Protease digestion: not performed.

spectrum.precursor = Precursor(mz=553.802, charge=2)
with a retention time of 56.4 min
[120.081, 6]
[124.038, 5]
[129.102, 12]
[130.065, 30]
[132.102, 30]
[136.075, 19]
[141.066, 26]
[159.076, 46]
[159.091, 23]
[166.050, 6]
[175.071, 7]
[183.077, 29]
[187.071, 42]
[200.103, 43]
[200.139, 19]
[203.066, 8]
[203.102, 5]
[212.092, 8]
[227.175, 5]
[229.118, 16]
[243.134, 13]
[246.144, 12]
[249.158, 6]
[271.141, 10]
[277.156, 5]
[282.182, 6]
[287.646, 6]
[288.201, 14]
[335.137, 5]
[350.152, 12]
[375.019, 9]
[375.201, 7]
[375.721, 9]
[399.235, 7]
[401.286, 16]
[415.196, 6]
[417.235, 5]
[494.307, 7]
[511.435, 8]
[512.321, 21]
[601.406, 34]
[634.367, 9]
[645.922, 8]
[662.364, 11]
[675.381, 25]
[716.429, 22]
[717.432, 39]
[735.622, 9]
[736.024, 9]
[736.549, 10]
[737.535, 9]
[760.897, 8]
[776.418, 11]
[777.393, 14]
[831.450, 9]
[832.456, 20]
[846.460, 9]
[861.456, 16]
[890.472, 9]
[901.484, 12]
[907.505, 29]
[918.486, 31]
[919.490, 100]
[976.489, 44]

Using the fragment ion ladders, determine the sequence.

Precursor: m/z 553.802; charge: 2+; neutral mass: 1105.589 Da.

With water plus a proton (19.018) as the starting point, the y ladder from the C-terminus reads:
y1 132.102: +113.084 = L/I
y2 246.144: +114.042 = N
y 907.505: +661.361 = a gap that this step does not resolve
The gap from the last y ion to the whole peptide (MH+) is 199.09, which corresponds to possibly A + Q

b series, read from the N-terminus, beginning at a proton (1.007):
b2 200.103: +199.096 = possibly A + Q
b3 271.141: +71.038 = A
b4 399.235: +128.094 = K
b5 512.321: +113.086 = L/I
b6 675.381: +163.060 = Y
b7 861.456: +186.075 = W
Remaining mass between the last b ion and MH+ - H2O: 227.13 = possibly A + R, or L/I + N, or Q + V

What the steps support is (199.096 Da)AKLYWNL; they leave the rest open. I and L are not distinguished.

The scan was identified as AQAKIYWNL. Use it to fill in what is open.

- AQ: calculated 199.096, observed 199.096
The peptide's calculated mass is 1105.592 Da.

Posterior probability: 99%
Ions assigned: [(132.102, "y1"), (246.144, "y2"), (907.505, "y7"), (200.103, "b2"), (271.141, "b3"), (399.235, "b4"), (512.321, "b5"), (675.381, "b6"), (861.456, "b7"), (229.118, "y2-NH3"), (415.196, "y3-NH3"), (890.472, "y7-NH3"), (183.077, "b2-NH3"), (494.307, "b5-H2O"), (136.075, "immonium Y"), (159.091, "immonium W")]